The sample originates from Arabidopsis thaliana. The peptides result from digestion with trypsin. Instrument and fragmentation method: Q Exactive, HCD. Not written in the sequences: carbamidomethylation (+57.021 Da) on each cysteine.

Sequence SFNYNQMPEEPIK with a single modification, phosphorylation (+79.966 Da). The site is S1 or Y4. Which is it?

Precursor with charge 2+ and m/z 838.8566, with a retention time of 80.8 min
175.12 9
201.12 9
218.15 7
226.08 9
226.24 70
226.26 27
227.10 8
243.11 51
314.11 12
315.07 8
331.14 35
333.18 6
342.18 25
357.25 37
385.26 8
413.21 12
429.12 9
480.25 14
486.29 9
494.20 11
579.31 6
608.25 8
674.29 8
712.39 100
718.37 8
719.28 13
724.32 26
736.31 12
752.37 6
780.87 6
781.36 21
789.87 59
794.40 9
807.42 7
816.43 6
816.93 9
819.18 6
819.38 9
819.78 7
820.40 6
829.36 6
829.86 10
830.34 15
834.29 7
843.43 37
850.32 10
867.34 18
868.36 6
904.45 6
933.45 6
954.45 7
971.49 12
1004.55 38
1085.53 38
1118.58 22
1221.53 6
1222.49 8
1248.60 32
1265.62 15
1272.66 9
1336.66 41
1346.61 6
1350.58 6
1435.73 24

The modification is placed on S1, which gives S(+79.97)FNYNQMPEEPIK. Agreement with b2 at 315.07, b3 at 429.12 and y10 at 1248.60 is found for S1 but not for Y4.

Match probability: 0.99
Explained peaks: 227.10 is int PE, 243.11 is int NQ, 315.07 is b2, 331.14 is b3-H3PO4, 357.25 is y3, 413.21 is y7-H2O++, 429.12 is b3, 486.29 is y4, 494.20 is b4-H3PO4, 608.25 is b5-H3PO4, 712.39 is y6, 736.31 is b6-H3PO4, 789.87 is parent-H3PO4++, 829.86 is parent-H2O++, 830.34 is parent-NH3++, 834.29 is b6, 843.43 is y7, 867.34 is b7-H3PO4, 954.45 is y8-NH3, 971.49 is y8, 1085.53 is y9, 1222.49 is b10-H3PO4, 1248.60 is y10